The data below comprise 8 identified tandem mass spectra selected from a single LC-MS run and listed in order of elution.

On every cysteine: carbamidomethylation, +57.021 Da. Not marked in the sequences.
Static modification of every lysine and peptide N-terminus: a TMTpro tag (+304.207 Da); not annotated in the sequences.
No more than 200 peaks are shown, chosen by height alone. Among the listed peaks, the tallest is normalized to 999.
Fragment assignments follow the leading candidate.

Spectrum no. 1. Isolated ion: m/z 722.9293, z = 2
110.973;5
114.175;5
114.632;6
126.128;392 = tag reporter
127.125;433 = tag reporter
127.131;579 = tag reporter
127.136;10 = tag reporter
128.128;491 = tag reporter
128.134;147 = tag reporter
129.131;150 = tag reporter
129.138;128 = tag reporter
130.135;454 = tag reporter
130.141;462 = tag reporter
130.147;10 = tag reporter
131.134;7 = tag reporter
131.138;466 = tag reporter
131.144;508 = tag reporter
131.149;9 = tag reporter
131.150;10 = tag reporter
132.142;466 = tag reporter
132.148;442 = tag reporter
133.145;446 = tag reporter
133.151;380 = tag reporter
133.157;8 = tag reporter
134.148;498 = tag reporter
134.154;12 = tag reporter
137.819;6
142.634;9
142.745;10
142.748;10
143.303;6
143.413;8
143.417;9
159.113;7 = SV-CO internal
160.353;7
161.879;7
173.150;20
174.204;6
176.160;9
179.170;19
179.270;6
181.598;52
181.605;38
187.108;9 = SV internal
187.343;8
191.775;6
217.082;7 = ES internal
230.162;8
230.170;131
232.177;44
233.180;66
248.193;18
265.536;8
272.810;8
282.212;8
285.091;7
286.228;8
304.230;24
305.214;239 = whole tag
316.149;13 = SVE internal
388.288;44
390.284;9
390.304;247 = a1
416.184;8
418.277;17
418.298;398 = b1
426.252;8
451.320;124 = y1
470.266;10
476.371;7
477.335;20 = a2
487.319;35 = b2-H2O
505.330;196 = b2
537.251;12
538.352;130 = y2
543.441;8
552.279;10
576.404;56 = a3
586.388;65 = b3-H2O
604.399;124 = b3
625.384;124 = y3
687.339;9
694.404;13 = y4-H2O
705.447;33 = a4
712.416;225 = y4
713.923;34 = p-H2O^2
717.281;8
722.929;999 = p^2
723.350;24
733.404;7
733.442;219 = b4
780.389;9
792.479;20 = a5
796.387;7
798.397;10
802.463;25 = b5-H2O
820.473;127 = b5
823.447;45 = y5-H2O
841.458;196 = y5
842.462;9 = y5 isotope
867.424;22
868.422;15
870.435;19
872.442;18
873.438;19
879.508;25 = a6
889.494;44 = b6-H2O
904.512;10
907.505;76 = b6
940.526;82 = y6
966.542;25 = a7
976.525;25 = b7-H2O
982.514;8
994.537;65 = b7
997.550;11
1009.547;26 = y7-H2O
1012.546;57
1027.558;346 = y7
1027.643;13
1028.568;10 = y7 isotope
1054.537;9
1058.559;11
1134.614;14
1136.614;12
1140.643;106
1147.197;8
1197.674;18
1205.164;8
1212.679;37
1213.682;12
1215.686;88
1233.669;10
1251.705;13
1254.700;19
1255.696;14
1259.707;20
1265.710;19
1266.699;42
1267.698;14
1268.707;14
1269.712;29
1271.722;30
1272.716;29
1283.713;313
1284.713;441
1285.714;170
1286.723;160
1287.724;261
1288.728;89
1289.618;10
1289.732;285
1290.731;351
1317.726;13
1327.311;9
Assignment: ISVESSSK
Confidence in the match: 99%

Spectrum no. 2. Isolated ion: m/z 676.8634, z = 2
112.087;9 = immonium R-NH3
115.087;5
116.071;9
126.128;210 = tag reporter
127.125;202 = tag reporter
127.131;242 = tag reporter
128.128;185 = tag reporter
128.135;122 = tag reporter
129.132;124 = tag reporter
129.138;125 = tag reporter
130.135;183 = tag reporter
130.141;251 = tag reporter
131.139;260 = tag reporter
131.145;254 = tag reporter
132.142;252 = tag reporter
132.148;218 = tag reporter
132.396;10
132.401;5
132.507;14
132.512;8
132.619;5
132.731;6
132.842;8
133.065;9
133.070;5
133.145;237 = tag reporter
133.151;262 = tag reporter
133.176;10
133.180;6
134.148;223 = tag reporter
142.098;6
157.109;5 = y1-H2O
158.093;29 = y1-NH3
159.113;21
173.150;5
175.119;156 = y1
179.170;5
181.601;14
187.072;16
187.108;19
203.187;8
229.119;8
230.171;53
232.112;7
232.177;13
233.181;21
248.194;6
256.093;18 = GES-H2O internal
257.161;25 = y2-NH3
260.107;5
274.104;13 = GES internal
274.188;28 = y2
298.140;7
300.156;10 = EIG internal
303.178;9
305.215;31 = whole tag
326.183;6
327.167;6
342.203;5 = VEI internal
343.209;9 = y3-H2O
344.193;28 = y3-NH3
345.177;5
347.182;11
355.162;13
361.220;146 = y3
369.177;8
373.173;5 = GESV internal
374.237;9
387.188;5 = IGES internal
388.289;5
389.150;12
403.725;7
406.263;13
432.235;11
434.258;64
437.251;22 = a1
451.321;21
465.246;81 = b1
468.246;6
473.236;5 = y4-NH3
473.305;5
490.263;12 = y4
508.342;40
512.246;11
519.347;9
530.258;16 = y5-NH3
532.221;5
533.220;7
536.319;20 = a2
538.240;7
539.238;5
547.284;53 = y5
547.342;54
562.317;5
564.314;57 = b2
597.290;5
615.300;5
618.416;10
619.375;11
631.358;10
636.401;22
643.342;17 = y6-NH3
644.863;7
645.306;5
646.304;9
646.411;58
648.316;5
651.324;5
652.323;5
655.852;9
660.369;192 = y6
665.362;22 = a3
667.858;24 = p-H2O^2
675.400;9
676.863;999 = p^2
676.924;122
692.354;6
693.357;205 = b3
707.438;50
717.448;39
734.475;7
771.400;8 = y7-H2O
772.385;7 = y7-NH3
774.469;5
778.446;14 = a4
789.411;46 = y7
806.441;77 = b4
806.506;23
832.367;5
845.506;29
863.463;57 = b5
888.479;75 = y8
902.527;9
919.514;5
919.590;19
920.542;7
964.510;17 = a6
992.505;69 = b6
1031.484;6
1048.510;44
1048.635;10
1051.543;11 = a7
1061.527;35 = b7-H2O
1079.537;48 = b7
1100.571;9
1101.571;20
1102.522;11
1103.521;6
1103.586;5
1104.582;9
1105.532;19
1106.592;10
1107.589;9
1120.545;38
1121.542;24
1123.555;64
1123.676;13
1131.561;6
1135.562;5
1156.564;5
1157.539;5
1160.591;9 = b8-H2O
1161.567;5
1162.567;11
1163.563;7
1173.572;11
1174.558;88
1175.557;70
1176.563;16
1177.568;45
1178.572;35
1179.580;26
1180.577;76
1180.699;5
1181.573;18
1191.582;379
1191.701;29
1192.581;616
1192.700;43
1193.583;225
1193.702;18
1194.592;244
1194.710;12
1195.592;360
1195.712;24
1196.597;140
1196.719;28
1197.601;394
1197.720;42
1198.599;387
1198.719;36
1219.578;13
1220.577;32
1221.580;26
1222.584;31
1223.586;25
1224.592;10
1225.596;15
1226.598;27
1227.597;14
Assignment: CVEIGESVR
Confidence in the match: 99%

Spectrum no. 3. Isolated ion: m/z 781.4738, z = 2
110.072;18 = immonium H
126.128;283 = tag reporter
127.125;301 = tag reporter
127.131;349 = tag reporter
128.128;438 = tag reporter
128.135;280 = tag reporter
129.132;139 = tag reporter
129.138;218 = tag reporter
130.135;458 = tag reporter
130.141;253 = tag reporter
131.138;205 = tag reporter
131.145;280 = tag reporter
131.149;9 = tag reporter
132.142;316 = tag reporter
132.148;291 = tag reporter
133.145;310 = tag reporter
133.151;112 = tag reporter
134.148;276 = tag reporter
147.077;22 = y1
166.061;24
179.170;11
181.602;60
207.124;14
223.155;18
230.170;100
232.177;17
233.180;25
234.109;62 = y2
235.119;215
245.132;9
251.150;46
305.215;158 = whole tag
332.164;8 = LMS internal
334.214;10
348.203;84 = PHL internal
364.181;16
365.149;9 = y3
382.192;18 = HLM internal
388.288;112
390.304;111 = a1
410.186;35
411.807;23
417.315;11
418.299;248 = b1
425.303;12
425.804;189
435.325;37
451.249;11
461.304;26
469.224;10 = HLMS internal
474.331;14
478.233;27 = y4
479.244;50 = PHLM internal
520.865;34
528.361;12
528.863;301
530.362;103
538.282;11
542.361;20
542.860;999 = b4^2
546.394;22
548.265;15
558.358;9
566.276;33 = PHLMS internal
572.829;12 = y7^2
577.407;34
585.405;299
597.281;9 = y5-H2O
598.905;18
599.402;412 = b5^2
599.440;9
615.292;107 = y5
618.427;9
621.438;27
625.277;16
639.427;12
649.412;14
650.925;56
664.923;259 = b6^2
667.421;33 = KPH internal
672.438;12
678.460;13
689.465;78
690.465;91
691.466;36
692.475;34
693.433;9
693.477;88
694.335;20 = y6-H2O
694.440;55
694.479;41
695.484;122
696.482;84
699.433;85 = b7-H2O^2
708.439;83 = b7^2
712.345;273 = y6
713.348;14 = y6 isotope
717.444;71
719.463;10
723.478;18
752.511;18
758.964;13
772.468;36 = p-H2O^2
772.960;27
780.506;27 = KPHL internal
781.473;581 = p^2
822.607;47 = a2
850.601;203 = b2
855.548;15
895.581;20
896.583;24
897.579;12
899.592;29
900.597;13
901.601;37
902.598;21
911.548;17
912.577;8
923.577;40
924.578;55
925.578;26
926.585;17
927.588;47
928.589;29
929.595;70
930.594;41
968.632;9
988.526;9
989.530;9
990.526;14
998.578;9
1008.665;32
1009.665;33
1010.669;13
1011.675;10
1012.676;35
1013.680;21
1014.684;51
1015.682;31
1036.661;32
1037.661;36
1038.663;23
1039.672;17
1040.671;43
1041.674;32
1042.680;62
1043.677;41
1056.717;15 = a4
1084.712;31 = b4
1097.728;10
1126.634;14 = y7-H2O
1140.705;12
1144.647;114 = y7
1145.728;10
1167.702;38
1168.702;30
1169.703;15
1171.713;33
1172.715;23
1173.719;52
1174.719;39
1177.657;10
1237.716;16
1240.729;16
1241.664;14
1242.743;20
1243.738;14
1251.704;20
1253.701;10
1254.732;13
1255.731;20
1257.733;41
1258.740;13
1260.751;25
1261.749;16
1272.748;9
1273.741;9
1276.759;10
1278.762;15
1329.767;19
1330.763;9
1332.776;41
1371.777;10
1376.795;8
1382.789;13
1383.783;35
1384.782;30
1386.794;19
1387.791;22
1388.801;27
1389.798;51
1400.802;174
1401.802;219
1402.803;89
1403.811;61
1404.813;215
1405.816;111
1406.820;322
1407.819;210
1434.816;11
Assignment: IKPHLMSQ
Confidence in the match: 99%

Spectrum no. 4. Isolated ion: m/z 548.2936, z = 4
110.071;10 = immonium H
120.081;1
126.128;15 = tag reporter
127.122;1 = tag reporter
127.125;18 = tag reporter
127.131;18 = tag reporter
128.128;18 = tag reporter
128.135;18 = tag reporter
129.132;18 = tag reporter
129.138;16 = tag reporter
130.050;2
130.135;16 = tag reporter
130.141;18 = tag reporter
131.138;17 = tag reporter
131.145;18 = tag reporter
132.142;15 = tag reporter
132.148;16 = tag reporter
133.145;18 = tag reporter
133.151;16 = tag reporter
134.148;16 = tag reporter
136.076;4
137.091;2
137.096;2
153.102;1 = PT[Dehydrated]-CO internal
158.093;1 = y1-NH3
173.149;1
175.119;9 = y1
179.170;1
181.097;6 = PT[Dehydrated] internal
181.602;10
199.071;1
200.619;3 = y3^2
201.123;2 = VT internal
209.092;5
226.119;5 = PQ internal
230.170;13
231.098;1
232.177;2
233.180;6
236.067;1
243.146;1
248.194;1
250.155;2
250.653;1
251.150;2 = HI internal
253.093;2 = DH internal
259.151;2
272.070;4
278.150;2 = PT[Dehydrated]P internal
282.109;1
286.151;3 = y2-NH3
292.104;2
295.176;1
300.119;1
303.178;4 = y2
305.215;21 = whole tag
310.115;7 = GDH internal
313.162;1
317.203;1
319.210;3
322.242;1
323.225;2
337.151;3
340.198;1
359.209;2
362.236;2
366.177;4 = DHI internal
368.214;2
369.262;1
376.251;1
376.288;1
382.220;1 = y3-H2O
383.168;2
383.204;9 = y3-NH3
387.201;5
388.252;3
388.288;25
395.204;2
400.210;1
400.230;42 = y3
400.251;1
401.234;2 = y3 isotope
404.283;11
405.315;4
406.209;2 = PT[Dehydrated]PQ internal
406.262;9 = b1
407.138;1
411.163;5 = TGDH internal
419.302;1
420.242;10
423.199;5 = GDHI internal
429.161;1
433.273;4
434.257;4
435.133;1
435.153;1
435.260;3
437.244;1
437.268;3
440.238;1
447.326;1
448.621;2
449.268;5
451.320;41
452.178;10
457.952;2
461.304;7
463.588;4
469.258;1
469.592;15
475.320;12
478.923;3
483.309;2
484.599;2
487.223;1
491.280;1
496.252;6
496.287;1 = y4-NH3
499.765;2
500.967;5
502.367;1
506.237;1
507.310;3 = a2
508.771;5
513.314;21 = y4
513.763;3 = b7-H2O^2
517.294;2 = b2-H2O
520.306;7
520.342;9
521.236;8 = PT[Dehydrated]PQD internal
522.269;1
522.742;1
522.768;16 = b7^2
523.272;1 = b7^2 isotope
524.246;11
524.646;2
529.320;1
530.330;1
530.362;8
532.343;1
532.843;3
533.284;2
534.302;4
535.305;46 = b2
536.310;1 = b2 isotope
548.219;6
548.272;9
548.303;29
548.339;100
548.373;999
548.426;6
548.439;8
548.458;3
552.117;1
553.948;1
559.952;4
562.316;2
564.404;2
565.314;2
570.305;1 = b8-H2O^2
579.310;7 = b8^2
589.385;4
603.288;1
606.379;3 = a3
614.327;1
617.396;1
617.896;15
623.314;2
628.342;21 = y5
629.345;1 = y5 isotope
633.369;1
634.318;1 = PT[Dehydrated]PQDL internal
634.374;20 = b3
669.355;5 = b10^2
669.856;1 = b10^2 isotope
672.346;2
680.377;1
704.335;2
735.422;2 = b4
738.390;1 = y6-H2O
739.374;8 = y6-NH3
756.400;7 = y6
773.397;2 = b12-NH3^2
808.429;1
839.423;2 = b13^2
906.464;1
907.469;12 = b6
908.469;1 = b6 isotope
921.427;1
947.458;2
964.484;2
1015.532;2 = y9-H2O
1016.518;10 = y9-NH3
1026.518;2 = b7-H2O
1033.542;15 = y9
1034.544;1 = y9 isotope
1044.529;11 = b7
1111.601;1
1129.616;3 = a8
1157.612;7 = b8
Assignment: TEVTGDHIPT[Dehydrated]PQDLPQR
Confidence in the match: 85%

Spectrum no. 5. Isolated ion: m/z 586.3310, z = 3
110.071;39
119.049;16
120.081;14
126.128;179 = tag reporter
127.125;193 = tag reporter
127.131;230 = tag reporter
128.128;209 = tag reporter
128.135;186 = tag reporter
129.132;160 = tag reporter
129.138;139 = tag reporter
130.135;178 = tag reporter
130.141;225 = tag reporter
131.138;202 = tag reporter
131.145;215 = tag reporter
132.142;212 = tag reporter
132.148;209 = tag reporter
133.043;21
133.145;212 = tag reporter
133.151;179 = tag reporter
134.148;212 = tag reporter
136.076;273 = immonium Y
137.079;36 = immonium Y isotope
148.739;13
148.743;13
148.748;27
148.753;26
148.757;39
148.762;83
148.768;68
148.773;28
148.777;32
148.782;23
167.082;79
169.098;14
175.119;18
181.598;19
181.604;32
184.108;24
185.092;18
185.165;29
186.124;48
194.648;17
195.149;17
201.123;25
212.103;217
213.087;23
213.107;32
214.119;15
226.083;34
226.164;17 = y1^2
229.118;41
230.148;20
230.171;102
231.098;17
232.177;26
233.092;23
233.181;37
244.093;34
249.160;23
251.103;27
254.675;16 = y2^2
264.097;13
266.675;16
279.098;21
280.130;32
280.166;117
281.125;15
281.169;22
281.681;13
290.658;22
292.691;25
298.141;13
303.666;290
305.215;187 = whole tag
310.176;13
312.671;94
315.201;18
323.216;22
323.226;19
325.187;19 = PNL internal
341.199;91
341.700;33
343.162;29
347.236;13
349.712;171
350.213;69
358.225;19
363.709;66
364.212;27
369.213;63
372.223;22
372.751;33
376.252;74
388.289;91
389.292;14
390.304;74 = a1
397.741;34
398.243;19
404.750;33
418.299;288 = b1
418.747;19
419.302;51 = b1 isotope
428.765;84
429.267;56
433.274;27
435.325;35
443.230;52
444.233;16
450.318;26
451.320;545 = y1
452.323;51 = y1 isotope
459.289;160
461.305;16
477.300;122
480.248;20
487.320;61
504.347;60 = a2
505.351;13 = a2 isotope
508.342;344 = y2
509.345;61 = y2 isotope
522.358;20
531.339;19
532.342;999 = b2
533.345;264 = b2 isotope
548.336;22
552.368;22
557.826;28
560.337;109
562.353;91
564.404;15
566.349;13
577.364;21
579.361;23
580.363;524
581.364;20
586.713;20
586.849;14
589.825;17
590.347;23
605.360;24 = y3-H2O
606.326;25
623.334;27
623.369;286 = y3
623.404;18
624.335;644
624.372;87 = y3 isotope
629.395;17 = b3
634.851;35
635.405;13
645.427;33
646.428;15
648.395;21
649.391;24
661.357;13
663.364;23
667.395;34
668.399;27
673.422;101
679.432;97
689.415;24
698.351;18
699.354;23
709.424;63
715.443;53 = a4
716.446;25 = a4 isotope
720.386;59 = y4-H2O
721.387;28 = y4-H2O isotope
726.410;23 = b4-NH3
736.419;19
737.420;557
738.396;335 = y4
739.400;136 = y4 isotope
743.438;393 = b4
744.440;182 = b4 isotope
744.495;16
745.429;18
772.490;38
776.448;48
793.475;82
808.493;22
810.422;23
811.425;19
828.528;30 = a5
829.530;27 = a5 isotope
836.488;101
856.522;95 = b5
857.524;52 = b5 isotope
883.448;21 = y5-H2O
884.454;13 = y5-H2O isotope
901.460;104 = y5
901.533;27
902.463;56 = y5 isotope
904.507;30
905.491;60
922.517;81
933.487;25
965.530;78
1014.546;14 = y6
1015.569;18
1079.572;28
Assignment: LNPNLYDN[Deamidated]GK
Confidence in the match: 99%

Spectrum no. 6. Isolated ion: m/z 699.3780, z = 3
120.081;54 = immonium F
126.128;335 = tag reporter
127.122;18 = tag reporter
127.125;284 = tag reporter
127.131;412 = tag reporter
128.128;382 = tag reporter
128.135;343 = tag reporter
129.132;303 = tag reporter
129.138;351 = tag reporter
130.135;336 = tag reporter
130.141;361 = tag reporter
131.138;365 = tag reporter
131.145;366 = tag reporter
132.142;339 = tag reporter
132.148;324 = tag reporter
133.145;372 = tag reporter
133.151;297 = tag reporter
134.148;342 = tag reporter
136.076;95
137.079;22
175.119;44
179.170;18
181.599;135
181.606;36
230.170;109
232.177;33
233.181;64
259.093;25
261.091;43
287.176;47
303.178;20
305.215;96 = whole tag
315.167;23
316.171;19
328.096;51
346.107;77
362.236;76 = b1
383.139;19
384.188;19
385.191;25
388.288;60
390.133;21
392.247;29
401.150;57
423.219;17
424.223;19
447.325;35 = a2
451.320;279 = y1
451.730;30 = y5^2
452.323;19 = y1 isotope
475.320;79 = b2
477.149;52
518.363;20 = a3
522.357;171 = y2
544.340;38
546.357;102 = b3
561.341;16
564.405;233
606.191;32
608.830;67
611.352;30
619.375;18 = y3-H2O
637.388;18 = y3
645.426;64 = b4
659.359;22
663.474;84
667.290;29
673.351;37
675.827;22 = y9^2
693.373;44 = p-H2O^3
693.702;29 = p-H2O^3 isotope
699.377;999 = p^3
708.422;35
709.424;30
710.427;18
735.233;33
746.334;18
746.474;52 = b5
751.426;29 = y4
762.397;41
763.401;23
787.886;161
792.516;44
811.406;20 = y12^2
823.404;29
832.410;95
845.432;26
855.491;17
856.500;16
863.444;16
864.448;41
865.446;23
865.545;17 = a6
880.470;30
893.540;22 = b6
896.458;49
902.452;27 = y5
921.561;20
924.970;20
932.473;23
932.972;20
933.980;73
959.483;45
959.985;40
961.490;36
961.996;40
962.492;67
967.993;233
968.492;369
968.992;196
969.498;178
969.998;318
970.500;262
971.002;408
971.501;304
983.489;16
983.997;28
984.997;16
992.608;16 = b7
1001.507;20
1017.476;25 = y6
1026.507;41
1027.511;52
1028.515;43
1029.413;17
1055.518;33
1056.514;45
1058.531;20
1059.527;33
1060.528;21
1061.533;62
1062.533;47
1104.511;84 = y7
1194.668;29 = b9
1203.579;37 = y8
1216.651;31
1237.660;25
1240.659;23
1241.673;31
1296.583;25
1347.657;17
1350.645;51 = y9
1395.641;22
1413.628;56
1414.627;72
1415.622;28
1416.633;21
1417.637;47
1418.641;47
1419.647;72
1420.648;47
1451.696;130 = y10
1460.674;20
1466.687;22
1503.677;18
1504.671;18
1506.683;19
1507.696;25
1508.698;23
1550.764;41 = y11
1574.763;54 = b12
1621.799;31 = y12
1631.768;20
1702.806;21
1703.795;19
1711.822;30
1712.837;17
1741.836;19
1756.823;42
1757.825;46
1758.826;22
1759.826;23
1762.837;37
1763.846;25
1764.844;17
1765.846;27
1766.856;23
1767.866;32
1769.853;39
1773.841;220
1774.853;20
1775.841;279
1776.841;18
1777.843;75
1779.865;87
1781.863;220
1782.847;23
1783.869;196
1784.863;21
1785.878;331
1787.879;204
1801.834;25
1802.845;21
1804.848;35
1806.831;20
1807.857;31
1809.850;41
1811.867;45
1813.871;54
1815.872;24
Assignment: GLAVTFVSDENDAK and a sodium ion in place of a proton (+21.982 Da), position not fixed by the fragments
Confidence in the match: 90%

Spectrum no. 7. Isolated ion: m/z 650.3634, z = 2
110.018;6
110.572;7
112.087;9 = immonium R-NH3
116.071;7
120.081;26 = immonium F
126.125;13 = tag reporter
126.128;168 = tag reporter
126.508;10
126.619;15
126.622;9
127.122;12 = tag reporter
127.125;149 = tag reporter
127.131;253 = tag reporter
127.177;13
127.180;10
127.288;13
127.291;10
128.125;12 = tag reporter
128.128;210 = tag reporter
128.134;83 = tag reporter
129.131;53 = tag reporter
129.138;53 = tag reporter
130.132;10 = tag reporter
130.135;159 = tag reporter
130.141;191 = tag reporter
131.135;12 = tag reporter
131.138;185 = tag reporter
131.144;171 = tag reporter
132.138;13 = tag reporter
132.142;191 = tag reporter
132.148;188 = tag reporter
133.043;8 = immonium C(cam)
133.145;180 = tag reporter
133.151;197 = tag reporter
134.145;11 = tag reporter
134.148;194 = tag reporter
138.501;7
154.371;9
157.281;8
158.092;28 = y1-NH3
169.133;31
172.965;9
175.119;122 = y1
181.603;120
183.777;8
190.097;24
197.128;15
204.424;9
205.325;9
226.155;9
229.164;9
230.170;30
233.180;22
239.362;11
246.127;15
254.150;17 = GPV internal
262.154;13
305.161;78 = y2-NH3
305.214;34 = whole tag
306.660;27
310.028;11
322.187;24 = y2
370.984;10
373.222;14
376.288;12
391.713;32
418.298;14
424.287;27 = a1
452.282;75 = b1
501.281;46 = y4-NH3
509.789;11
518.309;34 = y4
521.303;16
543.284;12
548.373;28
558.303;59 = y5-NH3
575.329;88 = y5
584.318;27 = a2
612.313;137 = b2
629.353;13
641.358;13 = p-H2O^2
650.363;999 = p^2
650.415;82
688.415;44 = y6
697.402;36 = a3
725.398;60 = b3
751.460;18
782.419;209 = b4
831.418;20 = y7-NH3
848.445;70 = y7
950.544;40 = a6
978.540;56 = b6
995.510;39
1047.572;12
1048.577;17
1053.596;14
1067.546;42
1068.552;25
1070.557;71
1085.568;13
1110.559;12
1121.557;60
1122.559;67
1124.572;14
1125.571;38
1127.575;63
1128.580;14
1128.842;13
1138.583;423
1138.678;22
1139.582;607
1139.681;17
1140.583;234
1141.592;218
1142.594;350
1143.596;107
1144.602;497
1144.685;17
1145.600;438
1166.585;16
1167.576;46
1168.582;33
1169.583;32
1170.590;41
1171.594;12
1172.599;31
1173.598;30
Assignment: FCIGPVFR
Confidence in the match: 99%

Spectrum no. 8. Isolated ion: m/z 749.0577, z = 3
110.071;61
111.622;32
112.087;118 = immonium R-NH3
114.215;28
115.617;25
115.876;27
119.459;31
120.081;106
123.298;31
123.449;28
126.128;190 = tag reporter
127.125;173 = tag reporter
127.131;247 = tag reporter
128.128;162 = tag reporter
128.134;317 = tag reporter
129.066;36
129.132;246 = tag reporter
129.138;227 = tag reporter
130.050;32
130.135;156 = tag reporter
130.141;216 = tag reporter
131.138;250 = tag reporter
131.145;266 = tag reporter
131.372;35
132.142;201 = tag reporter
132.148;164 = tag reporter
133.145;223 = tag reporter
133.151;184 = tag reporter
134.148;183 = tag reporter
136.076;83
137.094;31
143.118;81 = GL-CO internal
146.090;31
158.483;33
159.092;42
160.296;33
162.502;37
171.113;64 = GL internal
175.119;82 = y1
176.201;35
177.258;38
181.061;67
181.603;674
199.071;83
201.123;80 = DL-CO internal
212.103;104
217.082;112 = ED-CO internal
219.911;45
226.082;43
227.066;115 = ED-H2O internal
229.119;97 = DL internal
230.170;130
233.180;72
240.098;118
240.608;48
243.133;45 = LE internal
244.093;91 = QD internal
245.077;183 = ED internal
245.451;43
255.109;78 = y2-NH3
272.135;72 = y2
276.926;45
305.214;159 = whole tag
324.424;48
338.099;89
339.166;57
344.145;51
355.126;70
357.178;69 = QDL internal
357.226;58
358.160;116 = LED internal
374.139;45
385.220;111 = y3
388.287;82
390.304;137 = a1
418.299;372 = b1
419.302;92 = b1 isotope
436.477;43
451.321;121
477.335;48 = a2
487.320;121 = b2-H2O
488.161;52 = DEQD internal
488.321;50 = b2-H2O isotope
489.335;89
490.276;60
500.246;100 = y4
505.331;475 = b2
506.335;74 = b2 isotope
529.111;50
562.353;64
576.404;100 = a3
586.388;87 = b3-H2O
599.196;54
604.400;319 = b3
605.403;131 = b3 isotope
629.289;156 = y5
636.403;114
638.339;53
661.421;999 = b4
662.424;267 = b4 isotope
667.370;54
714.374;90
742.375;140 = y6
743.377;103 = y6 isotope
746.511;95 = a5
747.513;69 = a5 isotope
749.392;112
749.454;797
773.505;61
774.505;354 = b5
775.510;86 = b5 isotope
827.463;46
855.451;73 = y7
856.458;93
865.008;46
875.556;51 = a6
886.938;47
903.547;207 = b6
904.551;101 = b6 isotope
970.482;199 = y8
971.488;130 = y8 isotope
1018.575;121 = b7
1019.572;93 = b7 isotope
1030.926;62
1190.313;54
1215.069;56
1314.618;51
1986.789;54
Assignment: LSVGLEDEQDLLEDLD[Dehydrated]R
Confidence in the match: 90%

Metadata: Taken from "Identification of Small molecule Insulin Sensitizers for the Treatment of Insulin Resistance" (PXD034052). Derived from Mus musculus. Experimental condition: multiplex: pooled TMTpro-16plex channels of mixed experimental conditions. Digestion of the proteins employed trypsin. These are HCD spectra acquired on Orbitrap Eclipse.